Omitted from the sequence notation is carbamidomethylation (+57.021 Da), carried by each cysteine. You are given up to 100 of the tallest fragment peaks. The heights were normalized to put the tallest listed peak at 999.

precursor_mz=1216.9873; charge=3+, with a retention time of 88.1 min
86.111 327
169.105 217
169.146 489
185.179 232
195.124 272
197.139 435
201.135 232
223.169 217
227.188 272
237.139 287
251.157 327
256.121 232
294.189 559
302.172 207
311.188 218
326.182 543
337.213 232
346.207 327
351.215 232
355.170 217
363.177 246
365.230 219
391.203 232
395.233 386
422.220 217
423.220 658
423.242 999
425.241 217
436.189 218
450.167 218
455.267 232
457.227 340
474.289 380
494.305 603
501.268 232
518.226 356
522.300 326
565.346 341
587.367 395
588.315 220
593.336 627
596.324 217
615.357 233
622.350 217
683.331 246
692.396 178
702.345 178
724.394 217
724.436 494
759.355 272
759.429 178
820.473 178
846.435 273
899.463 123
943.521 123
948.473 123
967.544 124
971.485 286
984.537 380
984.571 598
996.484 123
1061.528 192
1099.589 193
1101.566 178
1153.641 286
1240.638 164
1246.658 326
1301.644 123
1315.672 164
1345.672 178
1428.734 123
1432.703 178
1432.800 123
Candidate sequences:
1) LLTYNGDLALVGLPPVEVAPALSVFDFIHLGNRK | 60%
2) none of these | 40%
Peak annotations:
  474.289 y4+
  587.367 y5+
  294.189 y5++
  724.436 y6+
  984.571 y8+
  1099.589 y9+
  1246.658 y10+
  1432.800 y12+
  1153.641 y21++
  820.473 y7-NH3+
  967.544 y8-NH3+
  588.315 b5-NH3+
  759.355 b7-H2O+
  943.521 b9-H2O+
  422.220 int. HLGN
  423.220 int. PPVE
  425.241 int. PVEV
  436.189 int. TYNG
  450.167 int. YNGD
  522.300 int. PPVEV
  593.336 int. PPVEVA
  615.357 int. PALSVF

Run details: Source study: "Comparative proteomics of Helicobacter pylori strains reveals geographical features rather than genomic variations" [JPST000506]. Recorded for this sample: organism: Helicobacter pylori. enzyme=trypsin.